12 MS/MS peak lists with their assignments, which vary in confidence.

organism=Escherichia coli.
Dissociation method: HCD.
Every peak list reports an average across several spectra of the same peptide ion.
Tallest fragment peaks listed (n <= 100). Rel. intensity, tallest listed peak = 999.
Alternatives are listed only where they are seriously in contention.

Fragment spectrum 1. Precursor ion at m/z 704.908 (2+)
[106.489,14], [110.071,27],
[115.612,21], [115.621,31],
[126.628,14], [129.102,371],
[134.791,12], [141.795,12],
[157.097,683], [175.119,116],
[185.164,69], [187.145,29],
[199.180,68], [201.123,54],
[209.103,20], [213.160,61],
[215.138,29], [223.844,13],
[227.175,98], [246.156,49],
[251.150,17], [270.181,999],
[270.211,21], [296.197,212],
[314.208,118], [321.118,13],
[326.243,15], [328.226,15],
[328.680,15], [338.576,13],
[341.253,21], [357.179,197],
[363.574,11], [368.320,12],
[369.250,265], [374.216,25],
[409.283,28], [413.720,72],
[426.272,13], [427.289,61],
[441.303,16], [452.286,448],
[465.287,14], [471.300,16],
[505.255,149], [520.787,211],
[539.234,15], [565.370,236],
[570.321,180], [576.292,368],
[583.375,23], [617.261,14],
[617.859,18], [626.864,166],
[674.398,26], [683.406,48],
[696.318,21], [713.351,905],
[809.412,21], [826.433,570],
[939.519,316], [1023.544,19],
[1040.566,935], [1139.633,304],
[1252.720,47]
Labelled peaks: 110.07 is H immonium, 129.10 is a1, 157.10 is b1, 175.12 is y1, 185.16 is internal LV-CO, 187.15 is internal TL-CO, 199.18 is internal LL-CO, 201.12 is internal VT, 209.10 is internal HA, 213.16 is internal LV, 215.14 is internal TL, 227.18 is internal LL, 246.16 is y2, 251.15 is internal LH, 270.18 is b2, 296.20 is internal LVT-H2O, 314.21 is internal LVT, 328.23 is internal TLL, 341.25 is a3, 357.18 is y6++, 369.25 is b3, 374.22 is y3, 413.72 is y7++, 427.29 is internal LVTL, 452.29 is b4-H2O, 465.29 is internal TLLH, 505.26 is y4, 520.79 is y9++, 565.37 is b5-H2O, 570.32 is y10++, 576.29 is y5, 583.38 is b5, 617.86 is b11++, 626.86 is y11++, 696.32 is y6-NH3, 713.35 is y6, 809.41 is y7-NH3, 826.43 is y7, 939.52 is y8, 1023.54 is y9-NH3, 1040.57 is y9, 1139.63 is y10, 1252.72 is y11
First choice: [Carbamyl]-ILVTLLHAMQAR
Probability: 0.99
Theoretical neutral mass: 1407.8020 Da; From protein: Acetyl-CoA acetyltransferase (atoB, P76461); Location: 358-369; Order not fixed by the main ion series: none

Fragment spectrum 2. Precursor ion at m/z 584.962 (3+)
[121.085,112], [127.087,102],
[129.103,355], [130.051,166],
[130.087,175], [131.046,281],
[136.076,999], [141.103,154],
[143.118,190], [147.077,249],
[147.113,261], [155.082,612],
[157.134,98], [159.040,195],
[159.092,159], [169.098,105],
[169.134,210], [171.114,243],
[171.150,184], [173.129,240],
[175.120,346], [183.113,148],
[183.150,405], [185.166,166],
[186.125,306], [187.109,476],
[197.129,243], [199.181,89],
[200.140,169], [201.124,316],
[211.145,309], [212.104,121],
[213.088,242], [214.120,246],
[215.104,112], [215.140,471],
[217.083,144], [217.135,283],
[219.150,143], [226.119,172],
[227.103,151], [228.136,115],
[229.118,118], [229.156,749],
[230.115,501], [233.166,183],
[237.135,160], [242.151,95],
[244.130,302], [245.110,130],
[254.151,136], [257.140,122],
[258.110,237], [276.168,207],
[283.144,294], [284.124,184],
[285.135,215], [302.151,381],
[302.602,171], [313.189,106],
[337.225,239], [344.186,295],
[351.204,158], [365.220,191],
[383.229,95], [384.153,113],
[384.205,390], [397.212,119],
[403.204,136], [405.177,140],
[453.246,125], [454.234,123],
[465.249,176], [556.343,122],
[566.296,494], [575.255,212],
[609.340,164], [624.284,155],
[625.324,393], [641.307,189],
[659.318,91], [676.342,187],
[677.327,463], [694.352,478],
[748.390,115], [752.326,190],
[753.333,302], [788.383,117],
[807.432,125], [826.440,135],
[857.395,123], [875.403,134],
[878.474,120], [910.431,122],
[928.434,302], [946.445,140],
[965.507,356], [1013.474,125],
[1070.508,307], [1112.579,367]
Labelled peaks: 129.10 is y1-H2O, 130.09 is y1-NH3, 131.05 is a1, 147.11 is y1, 159.04 is b1, 230.12 is a2, 258.11 is b2, 276.17 is y2-H2O, 313.19 is internal AIQ, 351.20 is y3, 384.21 is internal FVH, 405.18 is b3, 465.25 is y4, 566.30 is y5, 625.32 is y11++, 641.31 is b5, 676.34 is y6-H2O, 677.33 is y6-NH3, 694.35 is y6, 748.39 is y13++, 788.38 is b6, 807.43 is y7, 857.40 is b7-H2O, 875.40 is b7, 878.47 is y8, 928.43 is b8-H2O, 946.45 is b8, 965.51 is y9, 1112.58 is y10
First choice: [Carbamyl]-DVFVHFSAIQTNGFK
Probability: 0.99
Theoretical neutral mass: 1751.8631 Da; From protein: Cold shock-like protein CspE (cspE, P0A972); Location: 28-42; Order not fixed by the main ion series: G13-F14

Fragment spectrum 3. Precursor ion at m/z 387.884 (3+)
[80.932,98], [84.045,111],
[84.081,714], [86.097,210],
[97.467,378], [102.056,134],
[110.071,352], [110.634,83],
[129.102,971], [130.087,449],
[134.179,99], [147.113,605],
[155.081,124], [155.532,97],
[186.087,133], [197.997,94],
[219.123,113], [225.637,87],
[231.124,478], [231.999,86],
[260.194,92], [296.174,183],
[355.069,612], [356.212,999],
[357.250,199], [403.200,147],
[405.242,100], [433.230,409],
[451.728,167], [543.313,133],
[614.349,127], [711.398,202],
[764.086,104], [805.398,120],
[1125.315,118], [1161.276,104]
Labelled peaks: 84.05 is E-H2O immonium, 84.08 is K-NH3 immonium, 86.10 is L/I immonium, 102.06 is E immonium, 110.07 is H immonium, 129.10 is y1-H2O, 130.09 is y1-NH3, 147.11 is y1, 186.09 is b2, 260.19 is y2, 296.17 is b3-H2O, 357.25 is y3, 403.20 is b8++, 433.23 is b4-H2O, 451.73 is b9++, 543.31 is y5, 614.35 is y6, 711.40 is y7, 805.40 is b8
First choice: GQKHPAGEPLK
Probability: 0.99
Theoretical neutral mass: 1160.6302 Da; From protein: Uncharacterized protein YcbX (ycbX, P75863); Location: 217-227; Order not fixed by the main ion series: G1-Q2, K3-H4, G7-E8

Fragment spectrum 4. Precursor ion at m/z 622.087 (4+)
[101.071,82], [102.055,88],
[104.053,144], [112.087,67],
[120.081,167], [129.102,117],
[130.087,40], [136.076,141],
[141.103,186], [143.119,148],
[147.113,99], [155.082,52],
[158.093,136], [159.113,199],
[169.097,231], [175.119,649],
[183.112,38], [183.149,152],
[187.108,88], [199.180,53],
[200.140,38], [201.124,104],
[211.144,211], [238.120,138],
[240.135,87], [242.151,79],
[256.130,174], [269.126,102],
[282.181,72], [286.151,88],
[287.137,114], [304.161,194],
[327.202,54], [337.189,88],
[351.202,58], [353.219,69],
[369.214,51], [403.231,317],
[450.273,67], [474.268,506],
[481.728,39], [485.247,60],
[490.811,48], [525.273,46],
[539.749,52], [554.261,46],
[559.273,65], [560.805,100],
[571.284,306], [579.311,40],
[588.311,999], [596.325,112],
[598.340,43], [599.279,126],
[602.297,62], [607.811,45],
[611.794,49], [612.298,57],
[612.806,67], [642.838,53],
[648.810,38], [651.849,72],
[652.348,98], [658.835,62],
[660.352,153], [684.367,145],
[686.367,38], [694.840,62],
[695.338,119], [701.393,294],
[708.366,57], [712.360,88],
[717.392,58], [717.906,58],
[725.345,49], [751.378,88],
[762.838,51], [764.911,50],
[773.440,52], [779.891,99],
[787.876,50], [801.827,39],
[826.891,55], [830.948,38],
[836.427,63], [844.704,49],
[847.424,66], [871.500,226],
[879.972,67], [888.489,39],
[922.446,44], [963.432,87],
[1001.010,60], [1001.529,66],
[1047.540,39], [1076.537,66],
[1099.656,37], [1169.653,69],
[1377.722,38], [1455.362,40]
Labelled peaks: 101.07 is Q immonium, 102.06 is E immonium, 112.09 is R-NH3 immonium, 141.10 is internal PA-CO, 158.09 is y1-NH3, 159.11 is internal SV-CO, 169.10 is internal PA, 175.12 is y1, 183.15 is a2, 187.11 is internal SV, 211.14 is b2, 238.12 is internal PAS-H2O, 242.15 is internal LQ, 256.13 is internal PAS, 282.18 is b3, 286.15 is y2-H2O, 287.14 is y2-NH3, 304.16 is y2, 351.20 is y6++, 369.21 is b4, 403.23 is y3, 450.27 is b5-H2O, 474.27 is y4, 571.28 is y5-NH3, 579.31 is b6-H2O, 588.31 is y5, 684.37 is y6-NH3, 701.39 is y6, 847.42 is b8, 871.50 is y8, 1001.01 is y19-NH3++, 1169.65 is y12
First choice: LPASVELDDLLQAGGIGLLNAVER with a sodium ion in place of a proton (+21.982 Da) (unlocalised)
Probability: 0.99
From protein: RNA polymerase sigma factor FliA (fliA, P0AEM6); Location: 35-58

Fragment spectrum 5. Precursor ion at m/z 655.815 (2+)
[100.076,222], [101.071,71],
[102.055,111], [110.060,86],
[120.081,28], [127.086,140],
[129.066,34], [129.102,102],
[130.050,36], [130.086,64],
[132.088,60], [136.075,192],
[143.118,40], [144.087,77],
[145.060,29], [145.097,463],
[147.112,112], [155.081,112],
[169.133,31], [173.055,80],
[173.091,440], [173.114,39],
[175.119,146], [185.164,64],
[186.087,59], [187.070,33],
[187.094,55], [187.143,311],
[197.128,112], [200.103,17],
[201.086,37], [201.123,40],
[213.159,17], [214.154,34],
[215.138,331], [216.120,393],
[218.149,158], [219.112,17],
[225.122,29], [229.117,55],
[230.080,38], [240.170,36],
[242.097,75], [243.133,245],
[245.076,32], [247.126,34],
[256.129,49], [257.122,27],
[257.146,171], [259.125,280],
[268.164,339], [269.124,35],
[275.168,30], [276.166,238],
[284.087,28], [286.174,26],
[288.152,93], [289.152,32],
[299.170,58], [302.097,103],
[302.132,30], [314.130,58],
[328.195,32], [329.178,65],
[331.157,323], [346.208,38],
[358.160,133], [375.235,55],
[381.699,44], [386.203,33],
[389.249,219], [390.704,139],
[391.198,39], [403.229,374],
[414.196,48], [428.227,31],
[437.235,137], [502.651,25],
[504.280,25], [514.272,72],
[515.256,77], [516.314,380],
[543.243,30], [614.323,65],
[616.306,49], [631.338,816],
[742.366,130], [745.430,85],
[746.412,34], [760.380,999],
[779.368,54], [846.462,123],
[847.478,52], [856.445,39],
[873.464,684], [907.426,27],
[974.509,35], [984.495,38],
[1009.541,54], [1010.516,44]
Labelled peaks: 101.07 is Q immonium, 102.06 is E immonium, 136.08 is Y immonium, 145.06 is a2, 173.06 is b2, 175.12 is y1, 276.17 is y2, 284.09 is b3-H2O, 302.10 is b3, 391.20 is y3, 504.28 is y4, 614.32 is y5-H2O, 745.43 is y6, 846.46 is y7, 847.48 is y7 iso1, 1009.54 is y8
First choice: DGEYTLQLDTR
Probability: 0.65
Other possibilities: DGEYTLQIDTR - 0.25

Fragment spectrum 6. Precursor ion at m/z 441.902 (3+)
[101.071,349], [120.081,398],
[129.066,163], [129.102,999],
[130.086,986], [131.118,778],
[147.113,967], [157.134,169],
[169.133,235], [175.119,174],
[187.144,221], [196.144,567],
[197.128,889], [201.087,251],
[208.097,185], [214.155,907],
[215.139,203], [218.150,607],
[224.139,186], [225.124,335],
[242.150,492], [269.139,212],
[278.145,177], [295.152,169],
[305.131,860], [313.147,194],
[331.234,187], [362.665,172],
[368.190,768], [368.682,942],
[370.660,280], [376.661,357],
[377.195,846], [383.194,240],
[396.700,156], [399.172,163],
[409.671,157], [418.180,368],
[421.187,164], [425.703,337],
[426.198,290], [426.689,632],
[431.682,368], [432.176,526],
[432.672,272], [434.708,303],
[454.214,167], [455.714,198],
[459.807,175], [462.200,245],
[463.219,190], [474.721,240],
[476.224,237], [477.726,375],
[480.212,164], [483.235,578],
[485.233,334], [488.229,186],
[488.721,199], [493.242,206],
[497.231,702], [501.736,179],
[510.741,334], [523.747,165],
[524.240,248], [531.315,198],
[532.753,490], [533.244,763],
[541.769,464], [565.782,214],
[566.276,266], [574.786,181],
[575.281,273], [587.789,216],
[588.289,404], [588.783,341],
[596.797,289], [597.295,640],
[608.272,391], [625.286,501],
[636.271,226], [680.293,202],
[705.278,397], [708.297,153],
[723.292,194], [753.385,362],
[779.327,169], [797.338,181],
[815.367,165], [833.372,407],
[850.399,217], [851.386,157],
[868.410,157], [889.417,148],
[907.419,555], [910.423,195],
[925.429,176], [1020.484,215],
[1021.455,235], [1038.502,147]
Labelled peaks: 101.07 is Q immonium, 129.10 is y1-H2O, 130.09 is y1-NH3, 147.11 is y1, 214.16 is a2, 218.15 is y2, 224.14 is b2-H2O, 225.12 is b2-NH3, 242.15 is b2, 331.23 is y3, 425.70 is y8-H2O++, 426.20 is y8-NH3++, 434.71 is y8++, 476.22 is y9-H2O++, 485.23 is y9++, 531.32 is y5, 541.77 is y10++, 596.80 is y11-H2O++, 597.30 is y11-NH3++, 680.29 is b6, 850.40 is y8-H2O, 851.39 is y8-NH3, 868.41 is y8
First choice: IQLTDAIAELAK plus a potassium ion in place of a proton (+37.956 Da), site not determined
Probability: 0.99
From protein: UTP--glucose-1-phosphate uridylyltransferase (galF, P0AAB6); Location: 236-247

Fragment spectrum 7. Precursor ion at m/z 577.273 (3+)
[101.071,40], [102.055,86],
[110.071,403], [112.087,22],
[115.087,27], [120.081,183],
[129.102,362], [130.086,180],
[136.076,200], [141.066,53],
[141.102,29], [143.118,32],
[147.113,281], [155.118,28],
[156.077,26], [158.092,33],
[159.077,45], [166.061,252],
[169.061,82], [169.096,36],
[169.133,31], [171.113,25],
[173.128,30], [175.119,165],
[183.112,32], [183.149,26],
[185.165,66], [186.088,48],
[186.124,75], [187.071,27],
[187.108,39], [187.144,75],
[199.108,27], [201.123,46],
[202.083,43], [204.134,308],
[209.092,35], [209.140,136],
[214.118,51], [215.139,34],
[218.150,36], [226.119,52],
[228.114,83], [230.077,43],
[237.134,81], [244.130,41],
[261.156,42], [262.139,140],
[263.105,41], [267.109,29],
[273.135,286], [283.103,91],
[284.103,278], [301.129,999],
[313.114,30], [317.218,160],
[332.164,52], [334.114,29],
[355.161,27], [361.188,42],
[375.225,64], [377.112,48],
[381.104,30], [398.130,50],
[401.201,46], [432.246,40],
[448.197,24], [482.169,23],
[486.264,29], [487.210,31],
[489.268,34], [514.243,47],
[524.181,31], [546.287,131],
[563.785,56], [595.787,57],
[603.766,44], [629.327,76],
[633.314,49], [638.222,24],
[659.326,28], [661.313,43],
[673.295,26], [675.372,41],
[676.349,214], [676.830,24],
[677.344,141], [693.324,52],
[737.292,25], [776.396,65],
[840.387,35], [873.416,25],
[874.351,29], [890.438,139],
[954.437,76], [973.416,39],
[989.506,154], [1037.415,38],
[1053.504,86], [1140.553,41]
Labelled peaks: 110.07 is H immonium, 120.08 is F immonium, 129.10 is y1-H2O, 130.09 is y1-NH3, 136.08 is Y immonium, 147.11 is y1, 186.12 is y2-H2O, 187.11 is y2-NH3, 204.13 is y2, 230.08 is internal GGD, 317.22 is y3, 361.19 is internal VNF, 377.11 is internal M[Oxidation]GGD, 432.25 is y4, 489.27 is y5, 514.24 is internal YHVN, 546.29 is y6, 563.79 is y11-CH4SO++, 595.79 is y11++, 629.33 is y7-CH4SO, 693.32 is y7, 776.40 is y8-CH4SO, 840.39 is y8, 890.44 is y9-CH4SO, 954.44 is y9, 989.51 is y10-CH4SO, 1053.50 is y10
First choice: M[Oxidation]TKYHVNFM[Oxidation]GGDLGK
Probability: 0.98
Theoretical neutral mass: 1728.7964 Da; From protein: Thiol:disulfide interchange protein DsbA (dsbA, P0AEG4); Location: 75-89; Order not fixed by the main ion series: M1-Y4

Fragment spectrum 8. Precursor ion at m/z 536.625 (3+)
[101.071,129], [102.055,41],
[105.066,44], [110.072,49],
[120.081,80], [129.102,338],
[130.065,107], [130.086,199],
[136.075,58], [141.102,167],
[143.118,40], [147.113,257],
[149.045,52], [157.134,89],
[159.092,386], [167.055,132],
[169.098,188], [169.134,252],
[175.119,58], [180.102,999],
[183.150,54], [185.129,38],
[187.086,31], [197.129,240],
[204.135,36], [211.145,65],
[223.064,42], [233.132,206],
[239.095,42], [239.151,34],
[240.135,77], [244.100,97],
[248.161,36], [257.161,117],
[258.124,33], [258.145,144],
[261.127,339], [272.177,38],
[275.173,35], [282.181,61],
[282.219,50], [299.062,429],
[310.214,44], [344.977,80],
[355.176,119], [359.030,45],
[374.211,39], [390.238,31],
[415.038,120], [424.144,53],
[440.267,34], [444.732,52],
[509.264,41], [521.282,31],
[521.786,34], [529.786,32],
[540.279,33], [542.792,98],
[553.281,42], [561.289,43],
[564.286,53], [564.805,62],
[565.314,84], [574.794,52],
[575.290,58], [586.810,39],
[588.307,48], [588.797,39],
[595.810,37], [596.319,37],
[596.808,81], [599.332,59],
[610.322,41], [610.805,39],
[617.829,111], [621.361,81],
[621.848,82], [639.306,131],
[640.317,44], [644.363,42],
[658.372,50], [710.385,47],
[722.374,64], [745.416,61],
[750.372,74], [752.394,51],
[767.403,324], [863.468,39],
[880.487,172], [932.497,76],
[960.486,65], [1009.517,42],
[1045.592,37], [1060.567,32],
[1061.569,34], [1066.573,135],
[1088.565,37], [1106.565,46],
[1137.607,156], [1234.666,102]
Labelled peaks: 101.07 is Q immonium, 159.09 is W immonium, 169.10 is y1, 197.13 is b2-CH4SO, 233.13 is a2, 261.13 is b2, 282.18 is internal LPA, 310.21 is b3-CH4SO, 355.18 is internal PAW, 374.21 is b3, 596.32 is internal PAWLGA, 617.83 is y12++, 710.39 is y7, 750.37 is y8-NH3, 767.40 is y8, 863.47 is y9-NH3, 880.49 is y9, 1066.57 is y10, 1137.61 is y11, 1234.67 is y12
First choice: LM[Oxidation]LPAWLGAGTALQK, carrying a sodium ion in place of a proton (+21.982 Da) at an undetermined site
Probability: 0.98
From protein: Phosphoenolpyruvate carboxylase (ppc, P00864); Location: 726-740

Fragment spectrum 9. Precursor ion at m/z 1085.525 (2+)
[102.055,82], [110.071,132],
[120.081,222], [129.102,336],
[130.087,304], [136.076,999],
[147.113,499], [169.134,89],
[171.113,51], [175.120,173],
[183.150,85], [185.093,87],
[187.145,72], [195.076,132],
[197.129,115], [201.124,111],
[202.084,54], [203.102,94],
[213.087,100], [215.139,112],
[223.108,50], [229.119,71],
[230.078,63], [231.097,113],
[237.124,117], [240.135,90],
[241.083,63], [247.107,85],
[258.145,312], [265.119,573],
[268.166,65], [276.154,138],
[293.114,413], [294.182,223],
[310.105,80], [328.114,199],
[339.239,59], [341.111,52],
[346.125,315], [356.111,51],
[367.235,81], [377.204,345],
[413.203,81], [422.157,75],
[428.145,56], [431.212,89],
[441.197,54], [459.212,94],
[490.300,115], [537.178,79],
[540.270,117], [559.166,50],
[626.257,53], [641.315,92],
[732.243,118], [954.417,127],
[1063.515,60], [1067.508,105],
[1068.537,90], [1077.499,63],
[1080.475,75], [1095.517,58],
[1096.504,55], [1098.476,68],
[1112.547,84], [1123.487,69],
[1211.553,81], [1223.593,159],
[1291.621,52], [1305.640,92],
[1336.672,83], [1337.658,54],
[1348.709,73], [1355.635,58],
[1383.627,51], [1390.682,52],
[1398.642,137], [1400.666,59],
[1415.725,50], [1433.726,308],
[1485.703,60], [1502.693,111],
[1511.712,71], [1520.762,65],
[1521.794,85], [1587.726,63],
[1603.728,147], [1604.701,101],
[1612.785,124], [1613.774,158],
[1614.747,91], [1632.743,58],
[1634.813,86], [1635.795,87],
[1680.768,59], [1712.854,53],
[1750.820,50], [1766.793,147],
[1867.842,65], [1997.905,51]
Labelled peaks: 102.06 is a1, 120.08 is F immonium, 129.10 is y1-H2O, 130.09 is y1-NH3, 147.11 is y1, 203.10 is a2, 213.09 is b2-H2O, 231.10 is b2, 294.18 is y2, 328.11 is b3-H2O, 346.13 is b3, 431.21 is a4, 441.20 is b4-H2O, 459.21 is b4, 490.30 is y4, 540.27 is b5-H2O, 641.32 is b6-H2O, 1080.48 is b10, 1398.64 is y13, 1511.71 is y14, 1612.79 is y15, 1613.77 is y15 iso1, 1680.77 is b16
First choice: ETDLVTIGNDAWATGNPVFK and a sodium ion in place of a proton (+21.982 Da), position not fixed by the fragments
Probability: 0.99
From protein: D-alanyl-D-alanine carboxypeptidase DacA (dacA, P0AEB2); Location: 94-113

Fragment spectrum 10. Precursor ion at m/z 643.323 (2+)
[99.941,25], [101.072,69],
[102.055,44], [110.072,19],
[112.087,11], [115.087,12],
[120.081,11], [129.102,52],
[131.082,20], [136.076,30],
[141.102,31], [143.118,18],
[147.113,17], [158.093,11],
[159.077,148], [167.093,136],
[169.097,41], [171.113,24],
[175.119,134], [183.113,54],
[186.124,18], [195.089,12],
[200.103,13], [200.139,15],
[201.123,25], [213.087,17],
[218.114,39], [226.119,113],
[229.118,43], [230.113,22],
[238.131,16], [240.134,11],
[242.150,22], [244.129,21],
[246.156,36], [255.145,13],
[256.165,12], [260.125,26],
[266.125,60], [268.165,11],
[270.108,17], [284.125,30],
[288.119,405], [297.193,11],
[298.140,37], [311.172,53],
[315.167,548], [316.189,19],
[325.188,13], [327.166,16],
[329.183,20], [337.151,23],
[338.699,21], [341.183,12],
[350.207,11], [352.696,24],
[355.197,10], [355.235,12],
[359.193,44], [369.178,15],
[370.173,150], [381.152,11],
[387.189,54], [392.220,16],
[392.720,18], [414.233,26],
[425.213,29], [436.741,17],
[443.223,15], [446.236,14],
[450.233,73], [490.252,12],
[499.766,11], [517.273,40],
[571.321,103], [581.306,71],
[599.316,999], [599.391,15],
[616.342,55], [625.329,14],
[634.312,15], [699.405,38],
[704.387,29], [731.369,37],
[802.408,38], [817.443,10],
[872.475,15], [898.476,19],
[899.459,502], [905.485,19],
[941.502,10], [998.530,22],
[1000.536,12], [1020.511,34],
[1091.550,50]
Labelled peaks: 102.06 is E immonium, 112.09 is R-NH3 immonium, 131.08 is a2, 141.10 is internal PA-CO, 143.12 is internal VA-CO, 158.09 is y1-NH3, 159.08 is b2, 169.10 is internal PA, 171.11 is internal VA, 175.12 is y1, 201.12 is internal EV-CO, 229.12 is internal EV, 242.15 is internal VAA, 246.16 is y2, 260.13 is a3, 268.17 is internal VPA, 270.11 is b3-H2O, 284.13 is internal PAD, 288.12 is b3, 359.19 is a4, 369.18 is b4-H2O, 387.19 is b4, 446.24 is y4, 450.23 is y9++, 499.77 is y10++, 517.27 is y5, 599.32 is y6-NH3, 616.34 is y6, 731.37 is y7, 802.41 is y8, 899.46 is y9, 998.53 is y10
First choice: TGEVPADVAAQ[Deamidated]AR
Probability: 0.99
Theoretical neutral mass: 1284.6310 Da; From protein: 2-iminobutanoate/2-iminopropanoate deaminase (ridA, P0AF93); Location: 39-51; Order not fixed by the main ion series: T1-G2, A10-Q11

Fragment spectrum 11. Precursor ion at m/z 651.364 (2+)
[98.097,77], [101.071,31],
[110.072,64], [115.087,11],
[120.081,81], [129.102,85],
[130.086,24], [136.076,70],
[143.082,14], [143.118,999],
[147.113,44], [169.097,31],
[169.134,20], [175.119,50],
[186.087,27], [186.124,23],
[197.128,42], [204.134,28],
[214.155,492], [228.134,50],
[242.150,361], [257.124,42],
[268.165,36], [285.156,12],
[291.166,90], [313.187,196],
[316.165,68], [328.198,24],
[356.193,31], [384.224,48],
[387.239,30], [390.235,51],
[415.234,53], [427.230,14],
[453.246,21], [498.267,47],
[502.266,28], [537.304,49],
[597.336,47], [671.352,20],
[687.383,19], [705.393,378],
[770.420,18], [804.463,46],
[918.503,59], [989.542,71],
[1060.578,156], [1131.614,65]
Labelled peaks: 115.09 is internal AA-CO, 120.08 is F immonium, 129.10 is y1-H2O, 130.09 is y1-NH3, 143.08 is internal AA, 143.12 is a1, 147.11 is y1, 169.10 is internal PA, 169.13 is internal VP-CO, 186.09 is internal AN, 186.12 is y2-H2O, 197.13 is internal VP, 204.13 is y2, 214.16 is a2, 242.15 is b2, 257.12 is internal AAN, 268.17 is internal VPA, 285.16 is internal ANV, 291.17 is y3, 313.19 is b3, 316.17 is internal PAF, 356.19 is internal AANV, 384.22 is b4, 390.24 is y4, 415.23 is internal VPAF, 498.27 is b5, 502.27 is internal PAFVS, 537.30 is y5, 597.34 is b6, 687.38 is y7-H2O, 705.39 is y7, 804.46 is y8, 918.50 is y9, 989.54 is y10, 1060.58 is y11, 1131.61 is y12
First choice: [Carbamidomethyl]-IAAANVPAFVSGK
Probability: 0.99
Theoretical neutral mass: 1300.7139 Da; From protein: DNA-binding protein HU-alpha (hupA, P0ACF0); Location: 71-83; Order not fixed by the main ion series: P7-A8

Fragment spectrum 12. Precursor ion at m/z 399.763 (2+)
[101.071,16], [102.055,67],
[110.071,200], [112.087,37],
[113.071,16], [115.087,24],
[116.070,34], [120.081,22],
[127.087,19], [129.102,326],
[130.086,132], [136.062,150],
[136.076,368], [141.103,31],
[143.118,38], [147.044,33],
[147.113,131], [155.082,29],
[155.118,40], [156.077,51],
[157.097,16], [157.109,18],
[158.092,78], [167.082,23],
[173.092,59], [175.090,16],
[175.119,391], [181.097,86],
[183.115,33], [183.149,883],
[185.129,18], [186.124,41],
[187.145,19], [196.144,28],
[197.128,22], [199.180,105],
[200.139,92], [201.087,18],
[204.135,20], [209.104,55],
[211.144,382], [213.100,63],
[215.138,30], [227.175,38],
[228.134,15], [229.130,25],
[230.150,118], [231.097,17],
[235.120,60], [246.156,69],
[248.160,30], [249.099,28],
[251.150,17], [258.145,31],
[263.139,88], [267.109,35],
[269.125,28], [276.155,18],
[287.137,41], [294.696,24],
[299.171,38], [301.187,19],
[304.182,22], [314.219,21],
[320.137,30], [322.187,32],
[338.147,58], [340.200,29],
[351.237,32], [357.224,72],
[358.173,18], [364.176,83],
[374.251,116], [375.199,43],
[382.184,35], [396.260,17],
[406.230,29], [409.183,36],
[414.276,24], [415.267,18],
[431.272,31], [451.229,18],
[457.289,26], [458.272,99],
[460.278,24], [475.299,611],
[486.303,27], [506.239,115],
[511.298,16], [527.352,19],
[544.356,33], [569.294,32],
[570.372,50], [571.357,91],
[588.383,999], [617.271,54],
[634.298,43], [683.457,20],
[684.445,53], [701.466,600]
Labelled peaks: 112.09 is R-NH3 immonium, 157.11 is y1-H2O, 158.09 is y1-NH3, 175.12 is y1, 183.15 is a2, 187.15 is internal IT-CO, 197.13 is internal IT-H2O, 199.18 is internal LI-CO, 200.14 is internal KA, 211.14 is b2, 215.14 is internal IT, 227.18 is internal LI, 229.13 is y2-NH3, 230.15 is internal TK, 246.16 is y2, 294.70 is y5++, 301.19 is internal TKA, 351.24 is y6++, 357.22 is y3-NH3, 374.25 is y3, 414.28 is internal ITKA, 457.29 is y4-H2O, 458.27 is y4-NH3, 475.30 is y4, 570.37 is y5-H2O, 571.36 is y5-NH3, 588.38 is y5, 683.46 is y6-H2O, 684.45 is y6-NH3, 701.47 is y6
First choice: PLITKAR
Probability: 0.99
Theoretical neutral mass: 797.5123 Da; From protein: Large ribosomal subunit protein uL5 (rplE, P62399); Location: 65-71; Order not fixed by the main ion series: none